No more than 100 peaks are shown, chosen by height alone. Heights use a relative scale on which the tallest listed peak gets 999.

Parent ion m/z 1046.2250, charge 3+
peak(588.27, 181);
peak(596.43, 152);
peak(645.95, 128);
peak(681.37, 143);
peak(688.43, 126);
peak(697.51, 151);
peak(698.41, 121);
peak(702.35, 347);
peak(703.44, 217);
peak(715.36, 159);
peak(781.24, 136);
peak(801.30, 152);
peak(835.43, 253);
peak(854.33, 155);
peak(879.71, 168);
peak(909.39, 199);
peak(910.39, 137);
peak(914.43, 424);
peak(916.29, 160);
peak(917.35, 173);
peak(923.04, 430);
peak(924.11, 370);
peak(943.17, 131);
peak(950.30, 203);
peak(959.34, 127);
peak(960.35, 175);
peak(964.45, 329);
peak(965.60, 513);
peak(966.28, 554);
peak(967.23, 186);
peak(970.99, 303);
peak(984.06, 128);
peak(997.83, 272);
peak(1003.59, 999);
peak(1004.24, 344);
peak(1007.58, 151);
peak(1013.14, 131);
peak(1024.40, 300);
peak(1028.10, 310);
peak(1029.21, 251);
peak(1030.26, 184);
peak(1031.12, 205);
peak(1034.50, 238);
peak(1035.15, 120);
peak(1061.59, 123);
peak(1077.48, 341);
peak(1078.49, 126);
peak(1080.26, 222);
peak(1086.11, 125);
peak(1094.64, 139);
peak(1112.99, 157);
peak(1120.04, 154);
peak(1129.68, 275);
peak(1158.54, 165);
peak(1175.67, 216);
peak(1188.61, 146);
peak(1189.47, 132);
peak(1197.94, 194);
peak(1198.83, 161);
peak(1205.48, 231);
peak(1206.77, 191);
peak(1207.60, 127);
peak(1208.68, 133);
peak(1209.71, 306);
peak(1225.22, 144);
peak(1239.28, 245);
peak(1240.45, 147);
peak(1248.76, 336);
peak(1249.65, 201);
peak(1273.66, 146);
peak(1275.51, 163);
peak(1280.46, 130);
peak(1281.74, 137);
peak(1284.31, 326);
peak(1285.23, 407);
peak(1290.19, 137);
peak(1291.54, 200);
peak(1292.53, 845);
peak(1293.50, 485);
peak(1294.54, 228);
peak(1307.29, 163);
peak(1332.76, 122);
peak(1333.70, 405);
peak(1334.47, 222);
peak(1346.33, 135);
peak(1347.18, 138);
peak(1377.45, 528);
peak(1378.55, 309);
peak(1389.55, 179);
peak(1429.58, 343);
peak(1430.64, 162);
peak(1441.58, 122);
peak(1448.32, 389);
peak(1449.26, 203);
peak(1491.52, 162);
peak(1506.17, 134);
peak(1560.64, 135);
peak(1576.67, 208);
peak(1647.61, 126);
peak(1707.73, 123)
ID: KIGGDVATHAQLVAQAFHSQLEFLELASR
How sure: very high, 99%
Modifications: none | Precursor mass error: +2.1 ppm | Backbone bonds with an ion: 21 of 28 | Source protein: Adenylyl cyclase-associated protein (BEMITA_LOCUS1796, A0A9P0A2S8) | Protein positions: 23-51 | Species: Bemisia tabaci | Observed mass: 3135.653 Da
Identified fragments: [(688.43, "y6"), (835.43, "y7 +F"), (964.45, "y8 +E"), (1077.48, "y9 +L"), (1205.48, "y10 +Q"), (1292.53, "y11 +S"), (1429.58, "y12 +H"), (1576.67, "y13 +F"), (1647.61, "y14 +A"), (1129.68, "y20++"), (1197.94, "y21++ +H"), (1248.76, "y22++ +T"), (1284.31, "y23++ +A"), (1333.70, "y24++ +V"), (1448.32, "y27++ +GGD"), (1003.59, "y28+++ +I"), (950.30, "b10"), (596.43, "b12++ +QL"), (645.95, "b13++ +V"), (1560.64, "b16 +AQA"), (1707.73, "b17 +F"), (854.33, "b17++"), (923.04, "b18++ +H"), (966.28, "b19++ +S"), (1225.22, "b23++"), (1281.74, "b24++ +L"), (1346.33, "b25++ +E"), (1293.50, "y11 13C"), (1430.64, "y12 13C")]

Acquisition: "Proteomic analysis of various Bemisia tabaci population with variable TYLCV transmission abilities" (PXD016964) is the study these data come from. Derived from Bemisia tabaci. The sample: material: whole adult insects; medium: cotton seedlings. Digestion was done with trypsin. Instrument of acquisition: LTQ Orbitrap Velos. Fragment m/z values are accurate only to about 0.5.